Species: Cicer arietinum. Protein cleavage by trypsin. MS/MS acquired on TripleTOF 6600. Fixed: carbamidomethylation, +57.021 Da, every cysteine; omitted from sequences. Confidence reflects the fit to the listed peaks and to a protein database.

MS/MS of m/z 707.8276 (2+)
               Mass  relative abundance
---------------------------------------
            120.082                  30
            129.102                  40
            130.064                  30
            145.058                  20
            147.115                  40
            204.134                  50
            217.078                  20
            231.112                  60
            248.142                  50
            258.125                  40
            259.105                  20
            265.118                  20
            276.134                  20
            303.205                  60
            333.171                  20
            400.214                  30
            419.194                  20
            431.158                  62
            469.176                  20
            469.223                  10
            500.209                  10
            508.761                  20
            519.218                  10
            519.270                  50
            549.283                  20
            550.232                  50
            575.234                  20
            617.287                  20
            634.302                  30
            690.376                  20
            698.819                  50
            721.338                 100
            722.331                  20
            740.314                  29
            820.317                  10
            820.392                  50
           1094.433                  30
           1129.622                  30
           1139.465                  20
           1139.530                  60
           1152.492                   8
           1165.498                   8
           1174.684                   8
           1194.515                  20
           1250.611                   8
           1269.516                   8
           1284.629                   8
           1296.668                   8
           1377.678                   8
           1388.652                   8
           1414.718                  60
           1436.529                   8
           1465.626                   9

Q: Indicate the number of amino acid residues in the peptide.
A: Peptide length = 13 residues.

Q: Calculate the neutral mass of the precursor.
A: First m/z − 1.00728, then × 2: 1413.641 Da.

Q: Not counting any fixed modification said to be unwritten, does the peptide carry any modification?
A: Nope.

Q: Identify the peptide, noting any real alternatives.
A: QFDGFVSDTDVGK
Confidence: 0.99
Runners-up: none

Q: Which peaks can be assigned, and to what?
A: y7+ = 721.338 | b4-NH3+ = 431.158 | y3+ = 303.205 | y11+ = 1139.530 | y5+ = 519.270 | y2+ = 204.134 | a2+ = 248.142 | prec-H2O++ = 698.819 | y8+ = 820.392 | y1-H2O+ = 129.102 | y1+ = 147.115 | b2-H2O+ = 258.125 | Imm-F = 120.082 | y4-H2O+ = 400.214 | y6+ = 634.302 | b10-H2O+ = 1094.433 | b2-NH3+ = 259.105 | b2+ = 276.134 | internal-DGFV = 419.194 | y6-NH3+ = 617.287 | b11-NH3+ = 1194.515

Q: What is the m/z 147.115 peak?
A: The annotation at m/z 147.115 is y1+, which stands for the last residue (K), charge 1+.